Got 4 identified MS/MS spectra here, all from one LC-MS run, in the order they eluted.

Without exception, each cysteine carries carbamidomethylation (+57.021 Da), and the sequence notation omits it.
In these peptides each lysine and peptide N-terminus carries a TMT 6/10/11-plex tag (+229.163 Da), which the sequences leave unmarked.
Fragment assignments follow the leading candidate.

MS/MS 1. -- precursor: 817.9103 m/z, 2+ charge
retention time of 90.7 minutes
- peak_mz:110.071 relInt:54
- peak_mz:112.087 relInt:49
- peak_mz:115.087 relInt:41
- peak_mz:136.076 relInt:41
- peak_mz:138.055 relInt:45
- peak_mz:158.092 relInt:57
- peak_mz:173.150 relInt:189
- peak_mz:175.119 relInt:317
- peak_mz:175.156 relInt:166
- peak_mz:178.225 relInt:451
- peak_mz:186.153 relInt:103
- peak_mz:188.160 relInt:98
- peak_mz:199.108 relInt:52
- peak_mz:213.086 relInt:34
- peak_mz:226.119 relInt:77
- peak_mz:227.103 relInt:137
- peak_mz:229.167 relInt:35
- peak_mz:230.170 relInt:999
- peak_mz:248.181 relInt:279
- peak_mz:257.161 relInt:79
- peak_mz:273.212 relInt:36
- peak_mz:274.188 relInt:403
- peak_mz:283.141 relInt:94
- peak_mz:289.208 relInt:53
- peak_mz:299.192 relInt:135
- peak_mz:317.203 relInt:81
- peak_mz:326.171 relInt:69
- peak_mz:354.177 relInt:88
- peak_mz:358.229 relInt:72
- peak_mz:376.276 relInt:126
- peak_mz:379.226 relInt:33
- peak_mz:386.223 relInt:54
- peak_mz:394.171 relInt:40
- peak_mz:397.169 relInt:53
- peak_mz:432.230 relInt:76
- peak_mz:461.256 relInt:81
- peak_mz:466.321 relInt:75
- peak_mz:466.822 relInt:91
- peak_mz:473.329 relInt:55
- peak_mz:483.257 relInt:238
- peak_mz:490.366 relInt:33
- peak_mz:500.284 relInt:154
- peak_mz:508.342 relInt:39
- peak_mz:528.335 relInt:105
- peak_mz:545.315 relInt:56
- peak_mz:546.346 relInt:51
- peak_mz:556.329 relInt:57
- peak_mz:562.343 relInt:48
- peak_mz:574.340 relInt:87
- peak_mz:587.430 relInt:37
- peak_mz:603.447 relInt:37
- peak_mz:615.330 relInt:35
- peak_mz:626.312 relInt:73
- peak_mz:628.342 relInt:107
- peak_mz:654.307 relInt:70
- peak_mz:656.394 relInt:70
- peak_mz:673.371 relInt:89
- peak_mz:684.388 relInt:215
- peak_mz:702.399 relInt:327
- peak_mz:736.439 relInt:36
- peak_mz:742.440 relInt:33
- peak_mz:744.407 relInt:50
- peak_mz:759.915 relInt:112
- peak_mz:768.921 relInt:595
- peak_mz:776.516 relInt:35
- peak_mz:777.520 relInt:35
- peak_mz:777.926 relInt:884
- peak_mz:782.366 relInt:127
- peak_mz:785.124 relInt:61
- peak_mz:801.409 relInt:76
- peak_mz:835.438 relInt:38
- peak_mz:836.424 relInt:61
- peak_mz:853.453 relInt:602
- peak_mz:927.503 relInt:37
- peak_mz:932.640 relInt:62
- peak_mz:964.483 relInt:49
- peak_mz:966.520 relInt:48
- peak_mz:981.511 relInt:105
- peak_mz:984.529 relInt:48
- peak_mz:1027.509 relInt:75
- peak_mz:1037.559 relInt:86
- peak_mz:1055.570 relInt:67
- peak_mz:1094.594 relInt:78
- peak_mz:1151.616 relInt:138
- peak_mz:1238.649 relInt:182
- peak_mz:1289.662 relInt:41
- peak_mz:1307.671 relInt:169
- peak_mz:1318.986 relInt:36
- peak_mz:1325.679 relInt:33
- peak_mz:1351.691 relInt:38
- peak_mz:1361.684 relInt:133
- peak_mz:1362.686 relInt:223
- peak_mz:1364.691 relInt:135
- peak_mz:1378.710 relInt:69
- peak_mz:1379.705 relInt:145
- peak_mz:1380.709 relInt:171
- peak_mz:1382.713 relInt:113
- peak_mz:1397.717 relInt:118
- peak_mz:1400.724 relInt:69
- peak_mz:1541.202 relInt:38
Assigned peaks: tag ion 230.170 | y8 853.453 | prec-98^2 768.921 | y2 274.188 | y1 175.119 | y4-17 483.257 | b5-98 684.388 | y12 1238.649 | y4 500.284 | y11 1151.616 | b5 782.366 | y6 628.342 | y9 981.511 | internal PQG 283.141 | internal QPQ 354.177 | b9-98 1037.559 | y2-17 257.161 | y10 1094.594 | internal GAP 226.119 | a4 626.312 | b4 654.307 | internal PEV 326.171 | y8-17 836.424 | y1-17 158.092 | b4-98 556.329 | b2-98 386.223 | b1 397.169 | y9-17 964.483 | imm. R-17 112.087 | b8-98 966.520 | y8-18 835.438
Proposed peptides:
1. S(ph)SGLQPQGAPEVR (confidence 0.98)
Mods: phosphorylation on S1
Elemental formula: C63[13C]4H113N19[15N]O25P
Error: +2.0 ppm
Taxon: Mus musculus

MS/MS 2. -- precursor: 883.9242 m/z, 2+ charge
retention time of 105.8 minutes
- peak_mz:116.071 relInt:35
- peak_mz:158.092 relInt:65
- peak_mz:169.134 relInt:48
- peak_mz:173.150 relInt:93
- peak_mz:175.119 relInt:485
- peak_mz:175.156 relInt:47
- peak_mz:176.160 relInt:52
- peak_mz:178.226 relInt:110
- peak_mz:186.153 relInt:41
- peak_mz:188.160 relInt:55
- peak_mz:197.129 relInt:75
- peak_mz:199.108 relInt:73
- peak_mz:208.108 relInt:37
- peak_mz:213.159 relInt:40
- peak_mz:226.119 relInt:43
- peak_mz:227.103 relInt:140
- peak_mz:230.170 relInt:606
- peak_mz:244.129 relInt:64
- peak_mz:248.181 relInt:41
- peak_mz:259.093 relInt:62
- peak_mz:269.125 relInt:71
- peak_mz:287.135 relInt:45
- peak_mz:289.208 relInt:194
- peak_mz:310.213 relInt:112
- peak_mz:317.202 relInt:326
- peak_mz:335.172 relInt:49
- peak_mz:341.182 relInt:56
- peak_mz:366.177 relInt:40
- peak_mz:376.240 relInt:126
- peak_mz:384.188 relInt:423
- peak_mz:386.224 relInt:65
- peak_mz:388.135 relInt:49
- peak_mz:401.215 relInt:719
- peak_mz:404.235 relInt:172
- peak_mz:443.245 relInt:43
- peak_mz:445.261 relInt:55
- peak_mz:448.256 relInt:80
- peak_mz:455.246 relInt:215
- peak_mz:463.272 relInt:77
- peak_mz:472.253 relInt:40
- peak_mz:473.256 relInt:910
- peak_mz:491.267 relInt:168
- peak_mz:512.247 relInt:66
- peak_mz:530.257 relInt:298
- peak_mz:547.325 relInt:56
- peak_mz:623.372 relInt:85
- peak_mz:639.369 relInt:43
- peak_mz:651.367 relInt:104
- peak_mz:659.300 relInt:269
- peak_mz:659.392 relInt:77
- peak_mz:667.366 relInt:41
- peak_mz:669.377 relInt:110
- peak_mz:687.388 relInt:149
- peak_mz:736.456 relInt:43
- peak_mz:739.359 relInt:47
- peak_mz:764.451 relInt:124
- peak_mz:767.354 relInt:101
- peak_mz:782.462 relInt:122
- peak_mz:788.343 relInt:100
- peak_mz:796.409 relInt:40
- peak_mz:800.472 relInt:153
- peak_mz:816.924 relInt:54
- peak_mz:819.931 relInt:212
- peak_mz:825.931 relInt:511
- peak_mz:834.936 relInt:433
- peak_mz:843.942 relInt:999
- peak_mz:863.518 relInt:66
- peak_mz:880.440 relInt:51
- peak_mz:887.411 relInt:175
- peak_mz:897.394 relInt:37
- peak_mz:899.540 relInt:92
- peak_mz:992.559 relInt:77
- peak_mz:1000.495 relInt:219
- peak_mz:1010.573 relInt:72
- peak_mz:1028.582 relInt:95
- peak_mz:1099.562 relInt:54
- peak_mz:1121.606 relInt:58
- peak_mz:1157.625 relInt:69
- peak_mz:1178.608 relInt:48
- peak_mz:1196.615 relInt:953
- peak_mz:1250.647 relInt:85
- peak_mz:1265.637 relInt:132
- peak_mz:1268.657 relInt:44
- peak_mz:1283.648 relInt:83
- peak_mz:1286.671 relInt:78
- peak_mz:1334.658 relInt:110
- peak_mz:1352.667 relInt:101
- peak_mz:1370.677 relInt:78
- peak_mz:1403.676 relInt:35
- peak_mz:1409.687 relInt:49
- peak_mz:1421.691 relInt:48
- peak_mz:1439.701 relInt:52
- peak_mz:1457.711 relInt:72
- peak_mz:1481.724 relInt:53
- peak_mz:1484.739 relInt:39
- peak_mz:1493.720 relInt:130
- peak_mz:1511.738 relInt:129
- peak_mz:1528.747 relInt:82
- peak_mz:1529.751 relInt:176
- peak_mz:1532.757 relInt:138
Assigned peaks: y10 1196.615 | b3-98 473.256 | y3 401.215 | tag ion 230.170 | y1 175.119 | prec-98^2 834.936 | y3-17 384.188 | b1 317.202 | y4 530.257 | y5 659.300 | y8 1000.495 | a1 289.208 | y7 887.411 | b2 404.235 | internal EP 227.103 | y11-98 1265.637 | a2 376.240 | b6-98 782.462 | internal PVL 310.213 | b5-98 669.377 | y12-98 1352.667 | b5 767.354 | y6 788.343 | internal PV 197.129 | internal EP-28 199.108 | b8-98 1010.573 | y4-18 512.247 | y1-17 158.092 | b2-18 386.224 | internal EE 259.093 | y9 1099.562 | b6 880.440 | internal EEE 388.135 | internal PV-28 169.134 | y10-18 1178.608 | a5 739.359 | y2-17 287.135 | b10-98 1268.657 | internal PVLVEE 667.366 | internal VL 213.159
Proposed peptides:
1. SSS(ph)PVLVEEEPER (confidence 0.98)
Mods: phosphorylation on S3
Elemental formula: C69[13C]4H121N17[15N]O30P
Error: +0.0 ppm
Taxon: Mus musculus

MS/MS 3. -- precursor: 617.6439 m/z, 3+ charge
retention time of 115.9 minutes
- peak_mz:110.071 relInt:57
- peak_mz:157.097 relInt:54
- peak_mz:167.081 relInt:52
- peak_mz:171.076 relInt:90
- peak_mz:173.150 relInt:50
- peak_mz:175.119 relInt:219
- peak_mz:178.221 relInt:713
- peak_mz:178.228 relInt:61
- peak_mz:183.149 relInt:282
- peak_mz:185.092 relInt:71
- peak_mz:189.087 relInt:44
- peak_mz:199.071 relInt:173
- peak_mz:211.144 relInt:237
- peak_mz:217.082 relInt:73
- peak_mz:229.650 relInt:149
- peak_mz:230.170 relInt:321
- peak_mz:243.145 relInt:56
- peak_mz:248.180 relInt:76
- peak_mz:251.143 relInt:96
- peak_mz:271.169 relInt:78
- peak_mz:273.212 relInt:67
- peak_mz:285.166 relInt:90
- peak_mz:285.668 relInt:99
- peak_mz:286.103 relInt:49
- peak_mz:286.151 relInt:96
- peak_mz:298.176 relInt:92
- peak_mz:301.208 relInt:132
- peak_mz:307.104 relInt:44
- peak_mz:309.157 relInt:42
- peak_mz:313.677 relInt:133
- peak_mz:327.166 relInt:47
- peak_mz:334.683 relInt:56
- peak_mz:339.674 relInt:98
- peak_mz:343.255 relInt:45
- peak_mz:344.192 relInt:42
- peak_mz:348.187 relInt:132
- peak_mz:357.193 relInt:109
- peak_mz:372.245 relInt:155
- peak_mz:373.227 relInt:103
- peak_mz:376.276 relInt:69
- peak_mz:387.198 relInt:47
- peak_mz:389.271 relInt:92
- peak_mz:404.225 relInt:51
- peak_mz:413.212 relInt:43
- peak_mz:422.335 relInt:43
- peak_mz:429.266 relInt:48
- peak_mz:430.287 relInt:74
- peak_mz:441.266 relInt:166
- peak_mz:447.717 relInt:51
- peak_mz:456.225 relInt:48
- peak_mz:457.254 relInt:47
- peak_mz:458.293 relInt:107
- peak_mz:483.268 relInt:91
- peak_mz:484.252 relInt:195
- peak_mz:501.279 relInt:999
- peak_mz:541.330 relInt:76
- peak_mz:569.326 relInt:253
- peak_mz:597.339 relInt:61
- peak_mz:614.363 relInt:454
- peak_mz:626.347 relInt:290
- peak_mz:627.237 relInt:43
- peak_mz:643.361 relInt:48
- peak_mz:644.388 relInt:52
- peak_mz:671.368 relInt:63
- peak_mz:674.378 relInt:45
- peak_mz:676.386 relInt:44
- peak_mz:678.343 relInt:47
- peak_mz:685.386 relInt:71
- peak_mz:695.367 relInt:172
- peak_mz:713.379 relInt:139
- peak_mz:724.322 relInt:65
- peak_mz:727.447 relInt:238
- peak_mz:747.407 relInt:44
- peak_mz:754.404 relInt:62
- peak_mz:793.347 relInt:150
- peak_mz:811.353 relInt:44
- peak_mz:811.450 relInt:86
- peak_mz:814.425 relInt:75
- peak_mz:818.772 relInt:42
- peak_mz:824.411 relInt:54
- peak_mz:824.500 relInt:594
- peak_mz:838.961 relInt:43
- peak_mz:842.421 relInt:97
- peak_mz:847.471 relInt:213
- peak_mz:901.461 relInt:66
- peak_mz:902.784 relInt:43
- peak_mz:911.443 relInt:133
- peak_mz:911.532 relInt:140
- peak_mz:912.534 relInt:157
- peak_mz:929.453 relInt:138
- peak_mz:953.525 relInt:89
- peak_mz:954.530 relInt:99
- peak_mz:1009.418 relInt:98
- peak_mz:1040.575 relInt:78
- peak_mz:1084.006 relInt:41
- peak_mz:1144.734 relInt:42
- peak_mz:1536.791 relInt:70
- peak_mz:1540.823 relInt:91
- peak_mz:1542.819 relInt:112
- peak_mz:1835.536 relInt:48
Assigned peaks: y4 501.279 | y7 824.500 | y5 614.363 | tag ion 230.170 | b5-98 626.347 | internal PL-28 183.149 | b4-98 569.326 | y6 727.447 | internal PL 211.144 | y1 175.119 | y4-17 484.252 | internal SE-18 199.071 | b3-98 441.266 | y8 isotope 912.534 | b2 372.245 | b6-18 793.347 | y8 911.532 | b6-98 713.379 | b8-98 929.453 | b1 301.208 | b8-18 1009.418 | b7-98 842.421 | y2-17 286.151 | y4^2 251.143 | internal SPL 298.176 | y4-18 483.268 | y2-18 285.166 | y9 1040.575 | internal SE 217.082 | internal SP 185.092 | a1 273.212 | b5 724.322 | y5-17 597.339 | internal SP-28 157.097 | internal SP-18 167.081 | y3 404.225 | internal PTQ 327.166 | y3-17 387.198 | internal SE-28 189.087 | b6 811.353 | internal PTQ-18 309.157
Proposed peptides:
1. AAS(ph)QGSESPLLPTQR (confidence 0.99)
Mods: phosphorylation on S3
Elemental formula: C72[13C]4H129N21[15N]O29P
Error: -2.1 ppm
Taxon: Mus musculus

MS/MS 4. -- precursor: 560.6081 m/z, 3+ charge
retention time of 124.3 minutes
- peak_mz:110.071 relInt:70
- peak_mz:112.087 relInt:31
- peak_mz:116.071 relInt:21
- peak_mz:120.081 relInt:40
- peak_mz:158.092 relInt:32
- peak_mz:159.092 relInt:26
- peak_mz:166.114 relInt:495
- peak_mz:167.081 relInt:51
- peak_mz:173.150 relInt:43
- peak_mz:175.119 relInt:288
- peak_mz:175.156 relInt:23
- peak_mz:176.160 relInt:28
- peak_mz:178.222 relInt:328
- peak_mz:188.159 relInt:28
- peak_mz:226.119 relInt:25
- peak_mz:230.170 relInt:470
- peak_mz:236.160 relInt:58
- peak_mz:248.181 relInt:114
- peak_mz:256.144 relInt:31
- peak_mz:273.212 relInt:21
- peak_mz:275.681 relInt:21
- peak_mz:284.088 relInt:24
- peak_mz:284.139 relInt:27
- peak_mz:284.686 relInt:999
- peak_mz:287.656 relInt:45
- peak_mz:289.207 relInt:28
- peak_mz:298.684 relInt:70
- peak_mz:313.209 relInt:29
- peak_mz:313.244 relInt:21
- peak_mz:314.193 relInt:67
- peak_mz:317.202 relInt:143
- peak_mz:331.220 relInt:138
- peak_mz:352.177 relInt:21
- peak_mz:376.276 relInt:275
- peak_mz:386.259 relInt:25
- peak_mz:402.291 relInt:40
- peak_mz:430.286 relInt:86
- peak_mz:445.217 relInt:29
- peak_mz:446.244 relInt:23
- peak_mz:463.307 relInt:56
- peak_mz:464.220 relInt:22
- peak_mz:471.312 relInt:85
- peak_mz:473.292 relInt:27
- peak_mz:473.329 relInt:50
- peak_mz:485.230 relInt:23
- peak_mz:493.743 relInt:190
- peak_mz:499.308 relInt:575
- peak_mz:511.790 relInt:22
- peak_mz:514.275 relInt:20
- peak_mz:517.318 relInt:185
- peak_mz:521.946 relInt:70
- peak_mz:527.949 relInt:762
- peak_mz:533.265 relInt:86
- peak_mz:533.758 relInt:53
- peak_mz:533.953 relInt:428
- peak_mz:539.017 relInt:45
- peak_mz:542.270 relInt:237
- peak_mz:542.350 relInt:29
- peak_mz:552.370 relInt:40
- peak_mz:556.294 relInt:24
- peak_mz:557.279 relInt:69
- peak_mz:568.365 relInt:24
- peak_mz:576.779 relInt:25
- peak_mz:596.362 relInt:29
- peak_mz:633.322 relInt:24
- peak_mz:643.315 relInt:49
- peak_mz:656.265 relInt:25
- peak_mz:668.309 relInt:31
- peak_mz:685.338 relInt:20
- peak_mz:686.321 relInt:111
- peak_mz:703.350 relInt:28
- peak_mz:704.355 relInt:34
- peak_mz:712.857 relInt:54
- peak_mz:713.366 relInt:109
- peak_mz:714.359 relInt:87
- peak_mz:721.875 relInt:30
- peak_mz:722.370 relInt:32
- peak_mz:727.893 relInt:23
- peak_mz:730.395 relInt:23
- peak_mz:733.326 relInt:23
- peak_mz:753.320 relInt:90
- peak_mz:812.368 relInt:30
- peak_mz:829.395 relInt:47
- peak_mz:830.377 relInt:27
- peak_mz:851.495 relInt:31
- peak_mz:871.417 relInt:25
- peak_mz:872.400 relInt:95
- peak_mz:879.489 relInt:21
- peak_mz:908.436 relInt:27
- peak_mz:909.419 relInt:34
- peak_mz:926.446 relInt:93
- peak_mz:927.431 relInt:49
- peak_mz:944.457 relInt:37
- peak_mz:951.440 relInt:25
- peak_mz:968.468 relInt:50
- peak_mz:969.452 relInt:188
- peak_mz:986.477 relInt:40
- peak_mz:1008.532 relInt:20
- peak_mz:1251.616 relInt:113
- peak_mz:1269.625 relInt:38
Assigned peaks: prec-98^3 527.949 | b3-98 499.308 | y2^2 166.114 | tag ion 230.170 | y1 175.119 | y8^2 542.270 | y7^2 493.743 | y7-17 969.452 | b1 317.202 | y2 331.220 | b9-98 1251.616 | y5-17 686.321 | y6-17 872.400 | internal PPWEQD 753.320 | b2 430.286 | y8-18^2 533.265 | y4-17 557.279 | y2-17 314.193 | y8-17^2 533.758 | y7-18 968.468 | y4^2 287.656 | y7 986.477 | a2 402.291 | y1-17 158.092 | imm. R-17 112.087 | internal PW-28 256.144 | internal PWEQDR 812.368 | y6^2 445.217 | y2-18 313.209 | b4-98 596.362 | a1 289.207 | y5 703.350 | internal PW 284.139 | imm. W 159.092 | y9-98^2 576.779 | internal PWEQD 656.265 | y6-18 871.417 | y10-98^2 633.322 | y4-18 556.294 | y3 446.244 | y7-17^2 485.230 | b6-98 879.489 | y5^2 352.177 | b7-98 1008.532 | y5-18 685.338
Proposed peptides:
1. SLS(ph)PPWEQDRR (confidence 0.99)
Mods: phosphorylation on S3
Elemental formula: C67[13C]4H112N20[15N]O24P
Error: -0.4 ppm
Taxon: Mus musculus

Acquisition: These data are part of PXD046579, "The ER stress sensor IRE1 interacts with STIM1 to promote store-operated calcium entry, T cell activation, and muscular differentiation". The biological material was derived from Mus musculus. Lysis, trypsin digestion, TMT labelling, pooling, Fe-NTA phosphopeptide enrichment; nanoLC C18 180 min gradient on Orbitrap Fusion Lumos, DDA with HCD MS2 in Orbitrap. The sample: strain: mouse embryonic fibroblasts; material: cells; medium: 25 mM glucose medium; extract: Fe-NTA phosphopeptide enrichment; mixed genotypes: IRE1 knockout and IRE1 knockout with IRE1-HA re-expression. For digestion, trypsin was used. Setup: Orbitrap Fusion Lumos, HCD.